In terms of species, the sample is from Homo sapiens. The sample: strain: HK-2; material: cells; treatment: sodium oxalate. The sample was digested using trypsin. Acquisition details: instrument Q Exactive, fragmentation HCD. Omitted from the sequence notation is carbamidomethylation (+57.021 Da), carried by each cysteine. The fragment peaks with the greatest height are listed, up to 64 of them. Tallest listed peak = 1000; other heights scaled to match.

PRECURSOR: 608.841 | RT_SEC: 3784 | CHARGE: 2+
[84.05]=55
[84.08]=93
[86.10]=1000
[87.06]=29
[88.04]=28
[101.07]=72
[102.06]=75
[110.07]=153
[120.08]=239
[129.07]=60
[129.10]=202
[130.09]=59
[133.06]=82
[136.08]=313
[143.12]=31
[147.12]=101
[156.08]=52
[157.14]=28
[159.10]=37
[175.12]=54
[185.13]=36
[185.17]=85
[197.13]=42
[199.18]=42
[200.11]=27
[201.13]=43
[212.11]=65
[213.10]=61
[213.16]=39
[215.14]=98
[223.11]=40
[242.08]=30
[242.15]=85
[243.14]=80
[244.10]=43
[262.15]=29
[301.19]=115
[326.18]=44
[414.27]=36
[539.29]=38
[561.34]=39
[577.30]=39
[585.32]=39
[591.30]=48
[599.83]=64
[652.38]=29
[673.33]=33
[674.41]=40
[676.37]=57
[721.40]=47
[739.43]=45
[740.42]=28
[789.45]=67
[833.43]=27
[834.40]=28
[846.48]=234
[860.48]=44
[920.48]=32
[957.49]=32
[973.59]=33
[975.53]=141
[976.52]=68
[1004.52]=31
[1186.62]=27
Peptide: GALEGDIFIGPK, probability 50%; else GALEGDLFIGPK, probability 50%
Mass alone cannot separate the I and L versions.
Observed mass: 1215.667 Da
Ions assigned, assuming the first:
84.05 → imm. E-H2O
84.08 → imm. K-NH3
86.10 → imm. L/I
88.04 → imm. D
101.07 → a2
102.06 → imm. E
120.08 → imm. F
129.07 → b2
129.10 → y1-H2O
130.09 → y1-NH3
147.12 → y1
157.14 → int. AL-CO
185.13 → int. AL
215.14 → int. LE-CO
242.15 → b3
243.14 → int. LE
301.19 → y3
414.27 → y4
561.34 → y5
599.83 → p-H2O²⁺
789.45 → y7
846.48 → y8
957.49 → y9-H2O
975.53 → y9